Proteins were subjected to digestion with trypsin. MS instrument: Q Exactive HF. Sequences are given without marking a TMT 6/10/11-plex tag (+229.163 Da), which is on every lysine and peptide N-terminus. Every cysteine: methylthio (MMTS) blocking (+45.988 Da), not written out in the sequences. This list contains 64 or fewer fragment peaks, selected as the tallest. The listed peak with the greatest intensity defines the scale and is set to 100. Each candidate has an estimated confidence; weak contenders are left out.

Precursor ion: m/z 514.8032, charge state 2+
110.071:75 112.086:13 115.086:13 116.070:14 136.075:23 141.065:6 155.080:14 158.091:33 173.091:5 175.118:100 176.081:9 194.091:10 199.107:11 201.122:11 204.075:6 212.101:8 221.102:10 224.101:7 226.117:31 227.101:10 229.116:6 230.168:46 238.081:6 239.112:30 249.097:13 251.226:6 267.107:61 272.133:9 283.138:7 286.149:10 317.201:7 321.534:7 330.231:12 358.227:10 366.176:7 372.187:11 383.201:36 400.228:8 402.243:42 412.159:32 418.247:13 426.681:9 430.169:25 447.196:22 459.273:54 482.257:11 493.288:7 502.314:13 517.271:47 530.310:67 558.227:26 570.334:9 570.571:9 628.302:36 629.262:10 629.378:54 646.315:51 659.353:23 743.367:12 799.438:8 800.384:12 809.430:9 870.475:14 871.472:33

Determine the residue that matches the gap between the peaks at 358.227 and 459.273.
Measured gap 101.046 versus residue mass 101.048: a match to threonine (T).

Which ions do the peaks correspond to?
112.086 immonium R-17
158.091 y1-17
175.118 y1
230.168 cleaved tag
286.149 y2-17
330.231 a2
358.227 b2
383.201 y3-17
400.228 y3
459.273 b3
502.314 a4
530.310 b4
570.334 y5
629.378 b5

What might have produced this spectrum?
#1 GATAVPQR (prob. 95%)

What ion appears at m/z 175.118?
The peak at m/z 175.118 comes from y1, that is, the last residue (R), charge 1+.